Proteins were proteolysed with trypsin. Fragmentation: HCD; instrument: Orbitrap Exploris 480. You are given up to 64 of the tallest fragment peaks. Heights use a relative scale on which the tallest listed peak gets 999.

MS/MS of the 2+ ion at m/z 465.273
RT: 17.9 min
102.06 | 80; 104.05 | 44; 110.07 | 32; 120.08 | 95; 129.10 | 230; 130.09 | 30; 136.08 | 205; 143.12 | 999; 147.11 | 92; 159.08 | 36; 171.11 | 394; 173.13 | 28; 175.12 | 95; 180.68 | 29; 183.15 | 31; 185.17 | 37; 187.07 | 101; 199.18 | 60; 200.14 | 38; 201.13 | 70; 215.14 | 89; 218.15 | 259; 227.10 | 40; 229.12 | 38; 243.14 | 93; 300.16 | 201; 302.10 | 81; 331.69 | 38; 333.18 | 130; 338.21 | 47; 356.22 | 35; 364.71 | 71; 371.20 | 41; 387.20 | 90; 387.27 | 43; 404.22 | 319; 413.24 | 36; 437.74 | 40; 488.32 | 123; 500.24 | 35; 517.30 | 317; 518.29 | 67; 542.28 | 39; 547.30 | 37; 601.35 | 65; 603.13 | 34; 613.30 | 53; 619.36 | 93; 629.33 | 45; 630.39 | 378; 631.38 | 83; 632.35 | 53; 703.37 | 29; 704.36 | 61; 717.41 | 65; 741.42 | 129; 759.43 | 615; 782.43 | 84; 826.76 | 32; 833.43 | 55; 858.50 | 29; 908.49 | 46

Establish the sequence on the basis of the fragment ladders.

Neutral precursor mass: 928.531 Da, from m/z 465.273 at charge 2+.

In the y series, reading runs from the C-terminus and begins at water plus a proton (19.018):
y1 147.11: +128.09 = K
y2 218.15: +71.04 = A
y3 333.18: +115.03 = D
y4 404.22: +71.04 = A
y5 517.30: +113.08 = L/I
y6 630.39: +113.09 = L/I
y7 759.43: +129.04 = E
y8 858.50: +99.07 = V
Taking the last y ion from MH+ leaves 71.04 = A

b series | from N-terminus | start H+ (1.007):
b2 171.11: +170.10 = a mass that would fit A + V, or G + L/I
b3 300.16: +129.05 = E
b4 413.24: +113.08 = L/I

With a calculated mass of 928.523 Da, AVELIADAK is the matched peptide. Caveat: nothing in these steps tells L from I.

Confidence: very high, 99%
Identified fragments: 102.06 immonium E; 129.10 y1-H2O; 130.09 y1-NH3; 143.12 a2; 147.11 y1; 159.08 AD-CO internal; 171.11 b2; 187.07 AD internal; 200.14 y2-H2O; 201.13 y2-NH3; 215.14 EL-CO internal; 218.15 y2; 229.12 VE internal; 243.14 EL internal; 300.16 b3; 333.18 y3; 338.21 ELI-H2O internal; 356.22 ELI internal; 371.20 IADA internal; 404.22 y4; 413.24 b4; 517.30 y5; 630.39 y6; 741.42 y7-H2O; 759.43 y7; 858.50 y8